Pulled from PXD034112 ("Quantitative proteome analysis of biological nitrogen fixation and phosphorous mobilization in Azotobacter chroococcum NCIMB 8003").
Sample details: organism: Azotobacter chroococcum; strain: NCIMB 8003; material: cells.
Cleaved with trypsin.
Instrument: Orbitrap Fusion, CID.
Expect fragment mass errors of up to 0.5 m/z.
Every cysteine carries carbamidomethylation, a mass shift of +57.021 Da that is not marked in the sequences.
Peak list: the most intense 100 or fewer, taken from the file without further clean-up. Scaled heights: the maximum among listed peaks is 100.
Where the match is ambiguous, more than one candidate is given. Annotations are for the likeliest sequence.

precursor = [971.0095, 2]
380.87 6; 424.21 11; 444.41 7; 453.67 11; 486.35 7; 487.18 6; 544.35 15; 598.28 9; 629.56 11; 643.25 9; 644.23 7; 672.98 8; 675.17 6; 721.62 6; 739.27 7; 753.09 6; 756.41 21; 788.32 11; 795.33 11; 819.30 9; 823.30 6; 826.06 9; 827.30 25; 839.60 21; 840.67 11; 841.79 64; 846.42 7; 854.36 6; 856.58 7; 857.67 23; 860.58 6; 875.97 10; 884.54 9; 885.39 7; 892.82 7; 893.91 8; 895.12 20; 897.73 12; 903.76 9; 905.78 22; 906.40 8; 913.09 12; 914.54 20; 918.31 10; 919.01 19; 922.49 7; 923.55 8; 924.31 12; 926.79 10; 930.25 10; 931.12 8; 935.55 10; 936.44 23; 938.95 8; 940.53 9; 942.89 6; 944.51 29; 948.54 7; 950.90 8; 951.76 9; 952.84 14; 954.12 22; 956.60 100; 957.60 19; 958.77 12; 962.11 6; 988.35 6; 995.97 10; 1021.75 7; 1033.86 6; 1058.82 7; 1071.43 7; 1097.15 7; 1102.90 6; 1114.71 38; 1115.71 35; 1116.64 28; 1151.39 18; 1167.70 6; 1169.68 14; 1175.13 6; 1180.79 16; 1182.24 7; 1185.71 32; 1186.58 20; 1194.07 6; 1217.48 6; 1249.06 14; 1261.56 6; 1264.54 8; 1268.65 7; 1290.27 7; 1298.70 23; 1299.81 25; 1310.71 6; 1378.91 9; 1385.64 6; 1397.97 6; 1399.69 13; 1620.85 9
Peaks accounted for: y5 = 544.35, b7 = 643.25, b8-NH3 = 739.27, b8 = 756.41, b9 = 827.30, b10 = 884.54, y19²⁺ = 935.55, y9 = 956.60, y9 isotope = 957.60, p-H2O²⁺ = 962.11, y11 = 1114.71, y12-H2O = 1167.70, y12 = 1185.71, y12 isotope = 1186.58, y13 = 1298.70, b18-H2O = 1620.85
Top candidate: ADEAGAQLAGTPAMIGALQR (confidence 99%)
Elemental formula: C81H137N25O28S; Theoretical neutral mass: 1939.9786 Da; Intensity explained: 27%; Order not fixed by the main ion series: D2-Q7, P12-I15, G16-R20